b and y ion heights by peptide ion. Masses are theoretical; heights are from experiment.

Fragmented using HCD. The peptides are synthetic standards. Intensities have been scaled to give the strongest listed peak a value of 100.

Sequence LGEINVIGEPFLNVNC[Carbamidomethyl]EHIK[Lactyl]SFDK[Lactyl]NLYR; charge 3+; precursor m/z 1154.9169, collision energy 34
171.113 40 b2
175.119 98 y1
300.155 100 b3
338.182 21 y2
413.239 16 b4
527.282 18 b5
565.309 30 y4
626.351 67 b6
765.425 72 y5
880.452 16 y6
1114.553 50 y8
1314.669 99 y9
1427.753 39 y10
1564.812 20 y11

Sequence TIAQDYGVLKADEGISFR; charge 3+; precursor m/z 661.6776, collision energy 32
175.119 15 y1
205.113 3 y3^2
215.139 72 b2
286.176 9 b3
290.166 1 y5^2
322.187 2 y2
409.219 9 y3
414.235 2 b4
511.767 9 y9^2
522.303 3 y4
529.262 2 b5
568.309 10 y10^2
579.325 10 y5
617.843 3 y11^2
646.354 11 y12^2
692.325 1 b6
708.367 19 y6
727.886 32 y13^2
785.399 32 y14^2
823.394 14 y7
831.423 1 b16^2
848.415 1 b8
849.428 16 y15^2
884.947 100 y16^2
894.432 38 y8
941.489 2 y17^2
961.499 1 b9
1022.527 29 y9
1135.611 27 y10
1234.679 5 y11
1291.700 11 y12
1454.764 1 y13
1569.791 4 y14

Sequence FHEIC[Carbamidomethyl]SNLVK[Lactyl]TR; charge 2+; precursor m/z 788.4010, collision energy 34
175.119 13 y1
276.167 3 y2
285.135 100 b2
414.177 69 b3
476.283 11 y3
527.261 7 b4
575.351 9 y4
688.435 5 y5
802.478 7 y6
889.510 23 y7

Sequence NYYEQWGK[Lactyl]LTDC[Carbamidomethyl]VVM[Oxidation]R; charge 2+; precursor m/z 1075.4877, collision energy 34
175.119 88 y1
278.114 81 b2
322.154 22 y2
421.223 12 y3
441.177 100 b3
570.219 16 b4

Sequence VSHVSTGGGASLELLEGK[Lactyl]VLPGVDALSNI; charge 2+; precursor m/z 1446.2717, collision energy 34
246.145 10 y2
324.167 24 b3
423.235 19 b4
668.336 7 b7
782.379 13 b9
853.416 21 b10
885.468 100 y9
940.448 18 b11
998.552 24 y10
1053.532 14 b12
1182.575 44 b13
1295.659 35 b14
1408.743 24 b15
1537.786 15 b16
1594.807 9 b17
1794.923 28 b18
1893.992 20 b19

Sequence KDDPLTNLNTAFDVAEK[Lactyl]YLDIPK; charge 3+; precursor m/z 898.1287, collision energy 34
147.113 20 y1
244.129 9 b2
244.166 100 y2
357.250 21 y3
359.156 13 b3
472.277 17 y4
556.783 9 b10^2
569.293 14 b5
585.361 12 y5
592.301 17 b11^2
670.341 7 b6
748.424 21 y6
784.384 4 b7
897.468 13 b8
948.540 14 y7
1011.511 6 b9
1077.583 11 y8
1112.558 8 b10
1148.620 20 y9
1183.595 14 b11
1247.688 5 y10
1362.715 5 y11
1445.691 16 b13
1509.784 9 y12

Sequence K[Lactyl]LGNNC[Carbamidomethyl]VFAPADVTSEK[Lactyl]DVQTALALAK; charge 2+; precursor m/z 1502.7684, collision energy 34
147.113 36 y1
218.150 53 y2
314.207 29 b2
331.234 27 y3
371.229 38 b3
402.271 52 y4
485.272 54 b4
515.355 34 y5
586.392 50 y6
599.315 63 b5
687.440 63 y7
815.499 83 y8
914.567 68 y9
1029.594 56 y10
1229.710 32 y11
1546.832 50 y14
1645.901 23 y15
1929.017 100 y18